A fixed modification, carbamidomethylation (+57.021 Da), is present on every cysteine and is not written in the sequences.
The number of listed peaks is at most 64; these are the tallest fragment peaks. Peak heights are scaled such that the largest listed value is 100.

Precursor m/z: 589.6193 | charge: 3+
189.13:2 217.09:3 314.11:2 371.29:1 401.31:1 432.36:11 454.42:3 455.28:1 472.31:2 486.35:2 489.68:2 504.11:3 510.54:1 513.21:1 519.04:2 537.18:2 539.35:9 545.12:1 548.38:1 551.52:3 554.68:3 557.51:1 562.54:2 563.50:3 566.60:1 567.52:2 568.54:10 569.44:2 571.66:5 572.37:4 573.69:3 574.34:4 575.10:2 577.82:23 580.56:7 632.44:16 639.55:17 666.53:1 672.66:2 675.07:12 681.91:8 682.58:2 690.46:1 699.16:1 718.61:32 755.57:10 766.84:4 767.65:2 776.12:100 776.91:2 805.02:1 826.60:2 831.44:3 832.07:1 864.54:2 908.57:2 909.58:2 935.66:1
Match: DTDSALQENEELFKK (prob. 99%)
Mods: none; Molecular formula: C75H119N19O30; Backbone bonds with an ion: 7 of 14; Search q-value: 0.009; Taxon: Staphylococcus aureus; Measured neutral mass: 1765.836 Da; Stretches of unproven order: L6-Q7, N9-K15
Peak identities: 217.09 b(2)+, 314.11 b(3)-H2O+, 454.42 y(7)++, 519.04 y(8)++, 551.52 y(14)+++, 639.55 y(10)++, 675.07 y(11)++, 718.61 y(12)++, 766.84 y(13)-H2O++, 776.12 y(13)++

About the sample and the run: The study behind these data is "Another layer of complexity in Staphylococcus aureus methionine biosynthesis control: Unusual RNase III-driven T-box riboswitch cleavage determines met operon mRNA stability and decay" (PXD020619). The sample derives from Staphylococcus aureus subsp. aureus str. Newman. Peptides were generated by digestion with trypsin. The experiment used CID for fragmentation. Low-resolution MS/MS; allow 0.5 m/z on fragment masses.